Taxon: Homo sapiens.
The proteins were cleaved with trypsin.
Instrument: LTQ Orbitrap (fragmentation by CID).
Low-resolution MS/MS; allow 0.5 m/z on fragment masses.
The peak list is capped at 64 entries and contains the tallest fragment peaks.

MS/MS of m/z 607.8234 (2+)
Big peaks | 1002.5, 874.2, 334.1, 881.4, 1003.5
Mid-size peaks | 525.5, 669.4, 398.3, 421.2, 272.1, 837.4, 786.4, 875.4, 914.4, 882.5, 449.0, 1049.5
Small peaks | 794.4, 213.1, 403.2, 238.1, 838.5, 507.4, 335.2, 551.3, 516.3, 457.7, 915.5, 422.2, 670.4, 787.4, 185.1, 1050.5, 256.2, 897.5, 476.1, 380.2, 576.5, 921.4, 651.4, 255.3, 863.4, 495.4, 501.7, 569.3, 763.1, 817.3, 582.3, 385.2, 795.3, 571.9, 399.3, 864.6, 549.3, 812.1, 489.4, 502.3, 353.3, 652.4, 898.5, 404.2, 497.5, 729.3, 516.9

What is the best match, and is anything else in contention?
  LVKGPDPSSPAF (prob. 99%)

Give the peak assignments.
[(185.1, "a2"), (213.1, "b2"), (334.1, "y3"), (380.2, "b4-H2O"), (398.3, "b4"), (399.3, "b4 isotope"), (403.2, "y4-H2O"), (421.2, "y4"), (495.4, "b5"), (501.7, "y10++"), (525.5, "b11++"), (551.3, "y11++"), (794.4, "b8"), (795.3, "b8 isotope"), (817.3, "y8"), (863.4, "b9-H2O"), (864.6, "b9-H2O isotope"), (874.2, "y9"), (881.4, "b9"), (882.5, "b9 isotope"), (1002.5, "y10"), (1003.5, "y10 isotope"), (1049.5, "b11"), (1050.5, "b11 isotope")]